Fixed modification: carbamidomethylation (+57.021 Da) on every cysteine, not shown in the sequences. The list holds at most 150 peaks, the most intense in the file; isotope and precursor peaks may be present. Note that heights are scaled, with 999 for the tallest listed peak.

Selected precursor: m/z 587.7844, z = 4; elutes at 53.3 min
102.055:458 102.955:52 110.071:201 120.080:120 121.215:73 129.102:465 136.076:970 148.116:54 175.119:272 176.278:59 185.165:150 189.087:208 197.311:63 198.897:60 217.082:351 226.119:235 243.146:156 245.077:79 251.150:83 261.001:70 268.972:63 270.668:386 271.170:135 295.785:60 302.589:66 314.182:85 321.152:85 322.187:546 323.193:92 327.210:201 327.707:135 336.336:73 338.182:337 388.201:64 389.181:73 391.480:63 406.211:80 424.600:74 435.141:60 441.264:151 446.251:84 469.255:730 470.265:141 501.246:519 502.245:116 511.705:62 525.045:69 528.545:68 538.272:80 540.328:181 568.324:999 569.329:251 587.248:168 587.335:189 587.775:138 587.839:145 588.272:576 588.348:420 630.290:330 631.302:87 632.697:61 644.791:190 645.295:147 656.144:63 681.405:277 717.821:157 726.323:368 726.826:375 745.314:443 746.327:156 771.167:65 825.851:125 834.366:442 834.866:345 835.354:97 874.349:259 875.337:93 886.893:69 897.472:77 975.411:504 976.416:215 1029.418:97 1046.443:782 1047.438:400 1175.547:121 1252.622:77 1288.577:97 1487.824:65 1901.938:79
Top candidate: ALHFVISEYNKATEDEYYR 0.99
Modified residues: none | Precursor mass error: -1.5 ppm | Cleavages seen: 14 of 18 | Source protein: Cystatin-SA (CST2, P09228) | Taxon: Homo sapiens | Stretches of unproven order: A1-H3, S7-E8, N10-K11
Explained peaks:
175.12 → y_1
338.18 → y_2
501.25 → y_3
630.29 → y_4
745.31 → y_5
874.35 → y_6
975.41 → y_7
1046.44 → y_8
1288.58 → y_10
644.79 → y_10(2+)
726.32 → y_11(2+)
834.37 → y_13(2+)
322.19 → b_3
469.26 → b_4
568.32 → b_5
681.41 → b_6
897.47 → b_8
321.15 → y_2-NH3
1029.42 → y_8-NH3
825.85 → y_13-NH3(2+)
540.33 → a_5
189.09 → int. SE-CO
217.08 → int. SE
243.15 → int. NK
245.08 → int. ED
251.15 → int. LH
314.18 → int. NKA
406.21 → int. YNK
102.06 → immonium E
110.07 → immonium H
120.08 → immonium F
136.08 → immonium Y
323.19 → b_3 M+1
502.25 → y_3 M+1
569.33 → b_5 M+1
645.30 → y_10(2+) M+1
726.83 → y_11(2+) M+1
834.87 → y_13(2+) M+1
976.42 → y_7 M+1
1047.44 → y_8 M+1

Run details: The specimen is from Homo sapiens. Enzymatic digestion was performed using trypsin. How were the ions fragmented? By HCD.